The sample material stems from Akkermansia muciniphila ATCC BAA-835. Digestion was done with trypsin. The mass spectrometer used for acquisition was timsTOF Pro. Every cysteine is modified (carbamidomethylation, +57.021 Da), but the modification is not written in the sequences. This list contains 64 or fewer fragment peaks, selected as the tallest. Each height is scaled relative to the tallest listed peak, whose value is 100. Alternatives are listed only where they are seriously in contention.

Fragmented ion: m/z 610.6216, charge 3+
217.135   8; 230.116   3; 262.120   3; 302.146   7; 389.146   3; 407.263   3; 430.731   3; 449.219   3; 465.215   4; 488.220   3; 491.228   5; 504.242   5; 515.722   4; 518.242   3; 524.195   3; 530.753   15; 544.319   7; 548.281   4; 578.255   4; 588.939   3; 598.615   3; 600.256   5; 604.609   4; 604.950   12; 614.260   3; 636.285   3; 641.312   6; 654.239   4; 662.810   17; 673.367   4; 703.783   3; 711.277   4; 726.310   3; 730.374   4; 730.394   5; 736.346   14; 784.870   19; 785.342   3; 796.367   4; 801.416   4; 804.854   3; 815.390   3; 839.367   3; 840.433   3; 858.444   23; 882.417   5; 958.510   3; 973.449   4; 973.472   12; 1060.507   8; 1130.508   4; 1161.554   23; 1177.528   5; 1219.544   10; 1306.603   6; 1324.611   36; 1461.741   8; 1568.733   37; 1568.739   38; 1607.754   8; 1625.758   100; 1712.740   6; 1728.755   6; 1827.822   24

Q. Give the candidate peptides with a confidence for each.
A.
1. GFGPFYTSDGAGEHFLK - 99%

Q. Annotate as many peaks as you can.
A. 407.263 = y(3); 544.319 = y(4); 673.367 = y(5); 730.394 = y(6); 801.416 = y(7); 858.444 = y(8); 973.472 = y(9); 1060.507 = y(10); 530.753 = y(10)^2+; 1161.554 = y(11); 1324.611 = y(12); 662.810 = y(12)^2+; 736.346 = y(13)^2+; 1568.739 = y(14); 784.870 = y(14)^2+; 1625.758 = y(15); 262.120 = b(3); 840.433 = y(8)-18; 1306.603 = y(12)-18; 1607.754 = y(15)-18; 804.854 = y(15)-17^2+; 488.220 = b(5)-18; 839.367 = b(8)-18; 604.609 = parent-18^3+; 604.950 = parent-17^3+; 449.219 = int. FGPF; 465.215 = int. GPFY

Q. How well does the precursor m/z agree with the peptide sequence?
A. The calculated m/z comes out at 610.6213, for an error of +0.5 ppm.

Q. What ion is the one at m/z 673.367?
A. The signal at m/z 673.367 is annotated y(5): the last 5 residues (EHFLK), charge 1+.